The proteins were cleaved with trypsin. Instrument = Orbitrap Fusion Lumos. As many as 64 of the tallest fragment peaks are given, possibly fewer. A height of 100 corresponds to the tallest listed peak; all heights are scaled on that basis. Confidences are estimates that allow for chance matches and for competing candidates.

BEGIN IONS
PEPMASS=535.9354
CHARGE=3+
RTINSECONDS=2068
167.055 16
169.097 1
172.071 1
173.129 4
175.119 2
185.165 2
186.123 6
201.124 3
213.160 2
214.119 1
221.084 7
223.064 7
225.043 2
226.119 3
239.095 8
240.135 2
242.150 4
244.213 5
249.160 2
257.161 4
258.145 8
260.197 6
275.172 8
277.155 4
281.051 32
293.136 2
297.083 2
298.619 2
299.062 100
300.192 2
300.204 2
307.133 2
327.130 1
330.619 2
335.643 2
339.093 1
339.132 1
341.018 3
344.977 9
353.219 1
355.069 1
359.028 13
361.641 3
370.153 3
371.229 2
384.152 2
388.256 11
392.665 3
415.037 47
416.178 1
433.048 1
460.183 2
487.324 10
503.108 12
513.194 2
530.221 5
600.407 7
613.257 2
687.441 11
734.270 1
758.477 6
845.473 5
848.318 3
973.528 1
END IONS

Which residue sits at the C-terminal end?
K, that is, lysine.

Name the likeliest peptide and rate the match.
GKDDNM[Oxidation]GNASLVIQK - 99%

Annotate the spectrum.
b2-17	169.097
b2	186.123
y2-18	257.161
y2-17	258.145
y2	275.172
internal SLV	300.192
b6-17^2+	330.619
b6^2+	339.132
y3-17	371.229
y3	388.256
b4	416.178
b9^2+	460.183
y4	487.324
b5-17	513.194
b5	530.221
y5	600.407
b6-64	613.257
y6	687.441
y7	758.477
b8	848.318

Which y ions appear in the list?
y2, y3, y4, y5, y6 and y7.

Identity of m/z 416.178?
m/z: 416.178 | Ion: b4 | Description: the first 4 residues (GKDD), charge 1+

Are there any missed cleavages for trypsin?
1; cleavage was missed after K2.